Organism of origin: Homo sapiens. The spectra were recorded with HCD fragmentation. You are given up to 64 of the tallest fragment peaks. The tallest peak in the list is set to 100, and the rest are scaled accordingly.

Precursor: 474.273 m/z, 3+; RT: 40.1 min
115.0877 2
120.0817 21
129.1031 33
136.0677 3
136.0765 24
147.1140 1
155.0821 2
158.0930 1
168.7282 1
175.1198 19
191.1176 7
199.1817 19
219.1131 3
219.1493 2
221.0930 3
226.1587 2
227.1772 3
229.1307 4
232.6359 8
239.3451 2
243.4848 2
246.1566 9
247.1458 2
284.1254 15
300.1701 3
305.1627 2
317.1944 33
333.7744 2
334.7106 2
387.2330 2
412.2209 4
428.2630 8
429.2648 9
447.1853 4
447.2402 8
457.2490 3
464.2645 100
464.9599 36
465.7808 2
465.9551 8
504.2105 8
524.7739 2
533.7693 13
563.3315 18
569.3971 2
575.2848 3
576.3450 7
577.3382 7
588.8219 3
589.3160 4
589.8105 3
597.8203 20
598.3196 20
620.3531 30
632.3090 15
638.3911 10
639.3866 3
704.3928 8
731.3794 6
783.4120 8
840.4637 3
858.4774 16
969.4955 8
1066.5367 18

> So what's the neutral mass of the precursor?
(m/z − 1.00728) × 3 = 1419.797 Da.

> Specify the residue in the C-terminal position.
Residue: arginine (R).

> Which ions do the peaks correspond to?
y1 +R at 175.1198, y2 +A at 246.1566, y3 +A at 317.1944, y4 +F at 464.2645, y4++ at 232.6359, y5 +V at 563.3315, y6 +G at 620.3531, y7 +Y at 783.4120, y10 +PGE at 1066.5367, y10++ at 533.7693, y11++ +K at 597.8203, b2 +LL at 227.1772, b6 at 638.3911, b8 +YG at 858.4774, y1-NH3 at 158.0930, y2-NH3 at 229.1307, y3-NH3 at 300.1701, y4-NH3 at 447.2402, b8-H2O at 840.4637, a2 at 199.1817, int(PG) at 155.0821, int(FA-CO) at 191.1176, int(FA) at 219.1131, int(VF-CO) at 219.1493, int(YG) at 221.0930, int(VF) at 247.1458, int(PGE) at 284.1254, int(KPGE) at 412.2209, int(PGEYG) at 504.2105, imm. F at 120.0817, imm. Y at 136.0765, y11++ iso1 at 598.3196

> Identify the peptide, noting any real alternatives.
LLKPGEYGVFAAR - 99%